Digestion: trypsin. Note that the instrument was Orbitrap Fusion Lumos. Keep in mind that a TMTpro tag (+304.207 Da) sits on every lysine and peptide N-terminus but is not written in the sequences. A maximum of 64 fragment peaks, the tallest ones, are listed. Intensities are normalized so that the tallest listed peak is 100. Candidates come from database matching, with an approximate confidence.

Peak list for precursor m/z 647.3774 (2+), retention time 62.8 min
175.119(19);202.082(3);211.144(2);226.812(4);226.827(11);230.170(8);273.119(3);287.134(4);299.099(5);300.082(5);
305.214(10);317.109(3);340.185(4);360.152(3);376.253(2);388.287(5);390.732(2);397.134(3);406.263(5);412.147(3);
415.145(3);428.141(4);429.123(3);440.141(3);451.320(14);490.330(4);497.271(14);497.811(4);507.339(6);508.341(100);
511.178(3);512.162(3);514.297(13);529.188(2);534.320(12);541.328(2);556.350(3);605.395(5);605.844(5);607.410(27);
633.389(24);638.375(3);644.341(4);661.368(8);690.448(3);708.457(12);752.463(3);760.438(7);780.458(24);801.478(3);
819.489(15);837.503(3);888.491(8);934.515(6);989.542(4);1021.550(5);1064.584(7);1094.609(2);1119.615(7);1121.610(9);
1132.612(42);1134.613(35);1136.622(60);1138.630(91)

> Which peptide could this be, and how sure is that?
TQVFPLER
ID confidence: 99%
Could also be: none found

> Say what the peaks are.
175.12 [y1]; 514.30 [y4]; 661.37 [y5]; 760.44 [y6]; 888.49 [y7]; 406.26 [b1]; 534.32 [b2]; 633.39 [b3]; 780.46 [b4]; 287.13 [y2-NH3]; 497.27 [y4-NH3]; 644.34 [y5-NH3]; 605.40 [a3]; 752.46 [a4]; 638.38 [parent-H2O 2+]; 340.19 [int(PLE)]; 305.21 [tag ion]

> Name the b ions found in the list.
b1, b2, b3 and b4.

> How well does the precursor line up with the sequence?
Taking 647.3779 as the calculated m/z, the error equals -0.8 ppm.